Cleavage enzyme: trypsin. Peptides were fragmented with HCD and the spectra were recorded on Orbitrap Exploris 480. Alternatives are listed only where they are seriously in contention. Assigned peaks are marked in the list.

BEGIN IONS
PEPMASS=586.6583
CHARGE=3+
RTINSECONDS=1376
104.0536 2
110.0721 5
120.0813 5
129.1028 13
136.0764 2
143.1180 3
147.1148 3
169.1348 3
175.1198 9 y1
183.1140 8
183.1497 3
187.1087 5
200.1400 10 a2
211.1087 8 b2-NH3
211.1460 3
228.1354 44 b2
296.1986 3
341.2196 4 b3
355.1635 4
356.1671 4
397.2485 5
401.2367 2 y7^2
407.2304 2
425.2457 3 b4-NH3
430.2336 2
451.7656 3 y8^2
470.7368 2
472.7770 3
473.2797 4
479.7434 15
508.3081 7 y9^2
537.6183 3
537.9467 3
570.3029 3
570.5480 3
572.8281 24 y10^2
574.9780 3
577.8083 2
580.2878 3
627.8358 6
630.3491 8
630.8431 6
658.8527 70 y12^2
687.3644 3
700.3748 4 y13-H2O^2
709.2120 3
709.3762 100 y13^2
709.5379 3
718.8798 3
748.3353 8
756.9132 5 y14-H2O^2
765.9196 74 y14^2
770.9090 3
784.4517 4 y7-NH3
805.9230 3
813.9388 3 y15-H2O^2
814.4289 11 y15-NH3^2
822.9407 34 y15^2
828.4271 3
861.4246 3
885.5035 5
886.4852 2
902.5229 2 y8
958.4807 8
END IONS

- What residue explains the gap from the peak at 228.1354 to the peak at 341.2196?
  Here the gap is 113.0842, a match for leucine or isoleucine (L/I) with its residue mass of 113.0841.

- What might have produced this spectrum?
  LNLTGDELTGSNIVRR, high

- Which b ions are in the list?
  b2 and b3.

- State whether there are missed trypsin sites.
  Yes, 1: after R15.

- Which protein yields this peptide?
  Chaperonin GroEL (groEL, A0A8S0XW11), residues 427 to 442.

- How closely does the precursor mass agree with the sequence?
  Expected m/z 586.6550; deviation +5.6 ppm.